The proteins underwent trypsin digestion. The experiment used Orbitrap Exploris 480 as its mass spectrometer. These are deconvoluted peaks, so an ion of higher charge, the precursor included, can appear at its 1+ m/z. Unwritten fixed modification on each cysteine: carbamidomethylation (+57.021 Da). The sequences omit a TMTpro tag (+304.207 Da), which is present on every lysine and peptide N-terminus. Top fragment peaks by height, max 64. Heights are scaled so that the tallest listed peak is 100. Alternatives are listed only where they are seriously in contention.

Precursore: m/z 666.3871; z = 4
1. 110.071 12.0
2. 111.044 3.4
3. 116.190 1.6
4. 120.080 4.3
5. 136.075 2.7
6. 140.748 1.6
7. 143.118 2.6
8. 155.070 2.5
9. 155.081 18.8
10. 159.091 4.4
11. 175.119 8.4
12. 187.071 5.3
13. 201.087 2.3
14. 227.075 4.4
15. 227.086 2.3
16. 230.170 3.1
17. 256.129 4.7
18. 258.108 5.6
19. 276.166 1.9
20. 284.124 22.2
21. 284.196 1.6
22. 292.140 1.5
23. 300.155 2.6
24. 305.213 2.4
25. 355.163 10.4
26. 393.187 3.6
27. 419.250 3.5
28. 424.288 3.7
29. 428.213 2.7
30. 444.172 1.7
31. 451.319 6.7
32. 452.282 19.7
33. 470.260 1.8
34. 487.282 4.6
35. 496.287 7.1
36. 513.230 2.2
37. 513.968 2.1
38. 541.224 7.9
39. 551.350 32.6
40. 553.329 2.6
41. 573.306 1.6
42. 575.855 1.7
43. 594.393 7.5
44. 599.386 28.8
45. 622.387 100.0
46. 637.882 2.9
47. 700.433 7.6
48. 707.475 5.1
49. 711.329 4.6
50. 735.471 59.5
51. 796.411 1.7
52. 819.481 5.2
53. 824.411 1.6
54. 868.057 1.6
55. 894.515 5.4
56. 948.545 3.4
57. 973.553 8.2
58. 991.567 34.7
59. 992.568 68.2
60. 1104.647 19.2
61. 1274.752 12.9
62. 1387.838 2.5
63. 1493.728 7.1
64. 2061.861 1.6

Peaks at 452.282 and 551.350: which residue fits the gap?
Gap 99.068: valine (V), residue mass 99.068.

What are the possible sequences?
FVALPGEAGELGILPGHTPLITR
Estimated confidence: very high

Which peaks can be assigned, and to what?
b_3 622.39; b_4 735.47; y_9 991.57; b_2 551.35; y_5 599.39; int. PGE 284.12; b_1 452.28; y_10 1104.65; int. PG 155.08; y_12 1274.75; imm(H) 110.07; int. PGEA 355.16; y_1 175.12; y_9-H2O 973.55; int. PGEAGE 541.22; y_6 700.43; a_3 594.39; y_9 2+ 496.29; int. GEA 258.11; y_8 894.52; int. GE 187.07; y_7-H2O 819.48; a_4 707.48; y_9-H2O 2+ 487.28; imm(F) 120.08; a_1 424.29; int. PGHT 393.19; y_7 2+ 419.25; y_12 2+ 637.88; int. GEL 300.16; y_13 1387.84; whole tag 305.21; int. EA 201.09; y_2 276.17; int. VAL 284.20; int. PGH 292.14